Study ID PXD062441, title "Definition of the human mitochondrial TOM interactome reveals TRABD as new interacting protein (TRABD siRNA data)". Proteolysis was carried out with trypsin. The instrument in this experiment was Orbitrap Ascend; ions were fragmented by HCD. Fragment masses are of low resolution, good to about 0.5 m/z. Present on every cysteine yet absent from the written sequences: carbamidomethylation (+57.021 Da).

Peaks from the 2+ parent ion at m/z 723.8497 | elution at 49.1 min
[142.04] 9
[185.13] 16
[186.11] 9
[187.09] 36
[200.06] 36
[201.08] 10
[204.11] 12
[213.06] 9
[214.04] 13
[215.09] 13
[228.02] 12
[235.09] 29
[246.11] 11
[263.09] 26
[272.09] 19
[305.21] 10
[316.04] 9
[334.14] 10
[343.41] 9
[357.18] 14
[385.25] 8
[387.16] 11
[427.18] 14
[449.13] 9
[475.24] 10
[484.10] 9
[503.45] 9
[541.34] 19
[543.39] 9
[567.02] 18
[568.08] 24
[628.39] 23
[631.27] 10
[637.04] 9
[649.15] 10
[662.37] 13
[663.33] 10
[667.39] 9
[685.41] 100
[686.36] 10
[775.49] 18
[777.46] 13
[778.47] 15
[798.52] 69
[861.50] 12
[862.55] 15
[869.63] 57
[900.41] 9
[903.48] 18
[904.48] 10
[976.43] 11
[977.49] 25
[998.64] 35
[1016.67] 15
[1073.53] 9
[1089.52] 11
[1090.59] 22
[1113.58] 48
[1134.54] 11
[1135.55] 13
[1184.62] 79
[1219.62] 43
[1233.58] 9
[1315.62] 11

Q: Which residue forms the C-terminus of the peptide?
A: Arginine (R)

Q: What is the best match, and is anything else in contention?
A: MMADEALGSGLVSR(+10) - 99%

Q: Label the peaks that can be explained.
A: {"y1": 185.13, "y2": 272.09, "y5": 541.34, "y6": 628.39, "y7": 685.41, "y7++": 343.41, "y8": 798.52, "y9": 869.63, "y10": 998.64, "y11": 1113.58, "y12": 1184.62, "y13": 1315.62, "b2": 263.09, "b3": 334.14, "b4": 449.13, "b6": 649.15, "y7-H2O": 667.39, "b3-H2O": 316.04, "b6-H2O": 631.27, "a2": 235.09, "y7 isotope": 686.36}

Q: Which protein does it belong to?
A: Delta(3,5)-Delta(2,4)-dienoyl-CoA isomerase, mitochondrial (ECH1, Q13011), residues 232 to 245.

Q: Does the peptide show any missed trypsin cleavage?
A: There are none.